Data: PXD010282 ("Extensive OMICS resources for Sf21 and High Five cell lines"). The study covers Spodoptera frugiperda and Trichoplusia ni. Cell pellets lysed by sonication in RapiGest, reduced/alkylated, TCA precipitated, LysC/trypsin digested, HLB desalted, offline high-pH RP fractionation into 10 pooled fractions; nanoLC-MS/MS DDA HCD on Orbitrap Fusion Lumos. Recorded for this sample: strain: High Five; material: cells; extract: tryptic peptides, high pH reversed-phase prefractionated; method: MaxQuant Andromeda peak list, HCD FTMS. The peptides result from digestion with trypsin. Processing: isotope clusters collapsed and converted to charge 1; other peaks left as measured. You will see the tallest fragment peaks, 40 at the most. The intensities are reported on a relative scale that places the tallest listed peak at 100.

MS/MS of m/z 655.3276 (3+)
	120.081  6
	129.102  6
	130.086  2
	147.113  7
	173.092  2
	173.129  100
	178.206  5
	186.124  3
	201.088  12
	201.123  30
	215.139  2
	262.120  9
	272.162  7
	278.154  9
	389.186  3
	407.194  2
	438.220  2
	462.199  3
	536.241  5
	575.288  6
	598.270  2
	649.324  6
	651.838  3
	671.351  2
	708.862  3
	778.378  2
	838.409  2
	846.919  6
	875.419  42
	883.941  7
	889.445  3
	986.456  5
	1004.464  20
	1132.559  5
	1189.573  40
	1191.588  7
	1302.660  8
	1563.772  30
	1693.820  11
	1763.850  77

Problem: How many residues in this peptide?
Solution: The peptide is 17 residues long.

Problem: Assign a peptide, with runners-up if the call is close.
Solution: SLAEFNLGKEPELEEMK (prob. 0.99)

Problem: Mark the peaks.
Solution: immonium F 120.081, y1-18 129.102, y1-17 130.086, y1 147.113, int(AE-28) 173.092, a2 173.129, int(GK) 186.124, int(AE) 201.088, b2 201.123, int(FN) 262.120, b3 272.162, y2 278.154, y3-18 389.186, y3 407.194, y7^2+ 438.220, int(AEFN) 462.199, y4 536.241, int(PELEE) 598.270, y5 649.324, y11^2+ 651.838, y12^2+ 708.862, y6 778.378, y14-17^2+ 838.409, y14^2+ 846.919, y7 875.419, y8-18 986.456, y8 1004.464, y9 1132.559, y10 1189.573, y11 1302.660, y13 1563.772, y15 1763.850

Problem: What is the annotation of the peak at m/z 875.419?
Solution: The ion y7 gives the peak at m/z 875.419; it corresponds to the last 7 residues (PELEEMK), charge 1+.

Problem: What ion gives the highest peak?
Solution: The peak at m/z 173.129 is assigned to a2, which represents the first 2 residues (SL), charge 1+, minus CO.